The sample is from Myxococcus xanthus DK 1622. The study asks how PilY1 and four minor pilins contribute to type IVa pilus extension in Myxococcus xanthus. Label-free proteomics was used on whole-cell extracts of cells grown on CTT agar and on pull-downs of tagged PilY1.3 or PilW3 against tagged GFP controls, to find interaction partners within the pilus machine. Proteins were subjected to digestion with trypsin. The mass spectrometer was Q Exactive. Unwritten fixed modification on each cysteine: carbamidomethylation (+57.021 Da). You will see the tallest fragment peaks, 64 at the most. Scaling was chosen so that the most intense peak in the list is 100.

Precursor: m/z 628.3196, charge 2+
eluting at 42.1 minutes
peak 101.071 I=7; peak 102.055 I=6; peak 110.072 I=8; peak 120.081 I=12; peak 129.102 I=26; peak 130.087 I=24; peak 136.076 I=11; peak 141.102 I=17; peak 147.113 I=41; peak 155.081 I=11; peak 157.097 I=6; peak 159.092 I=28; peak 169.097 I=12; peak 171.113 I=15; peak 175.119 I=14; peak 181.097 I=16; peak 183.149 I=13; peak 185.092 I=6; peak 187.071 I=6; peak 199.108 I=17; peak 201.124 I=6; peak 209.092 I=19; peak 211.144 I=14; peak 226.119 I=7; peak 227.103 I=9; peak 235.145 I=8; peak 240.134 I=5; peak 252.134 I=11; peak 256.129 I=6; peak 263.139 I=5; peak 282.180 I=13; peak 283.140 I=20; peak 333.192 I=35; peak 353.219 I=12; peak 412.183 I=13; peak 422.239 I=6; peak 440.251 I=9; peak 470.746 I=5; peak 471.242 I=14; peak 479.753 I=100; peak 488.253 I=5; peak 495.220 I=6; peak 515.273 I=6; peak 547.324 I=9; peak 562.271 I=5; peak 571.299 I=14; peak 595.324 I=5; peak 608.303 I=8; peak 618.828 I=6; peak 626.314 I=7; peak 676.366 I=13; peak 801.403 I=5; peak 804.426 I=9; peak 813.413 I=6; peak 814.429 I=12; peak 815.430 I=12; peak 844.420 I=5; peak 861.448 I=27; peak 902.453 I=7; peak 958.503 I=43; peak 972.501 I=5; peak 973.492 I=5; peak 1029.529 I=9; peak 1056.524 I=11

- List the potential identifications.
  EPAPGQETLWK (almost certain)

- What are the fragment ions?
  101.07,immonium Q
102.06,a1
129.10,y1-H2O
130.09,y1-NH3
141.10,internal-PA-CO
147.11,y1
155.08,internal-PG
159.09,immonium W
169.10,internal-PA
199.11,a2
209.09,b2-H2O
226.12,internal-APG
227.10,b2
283.14,internal-PGQ
333.19,y2
412.18,internal-PGQE
470.75,y8-H2O^2+
471.24,y8-NH3^2+
479.75,y8^2+
515.27,y9^2+
547.32,y4
626.31,internal-PGQETL
676.37,y5
804.43,y6
844.42,y7-NH3
861.45,y7
958.50,y8
1029.53,y9

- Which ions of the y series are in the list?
  y1, y2, y4, y5, y6, y7, y8 and y9.

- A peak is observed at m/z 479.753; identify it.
  The annotation at m/z 479.753 is y8^2+, which stands for the last 8 residues (PGQETLWK), charge 2+.

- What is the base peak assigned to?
  The peak at m/z 479.753 is y8^2+: the last 8 residues (PGQETLWK), charge 2+.

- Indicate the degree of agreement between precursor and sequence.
  The calculated value is m/z 628.3195, and the resulting error is +0.2 ppm.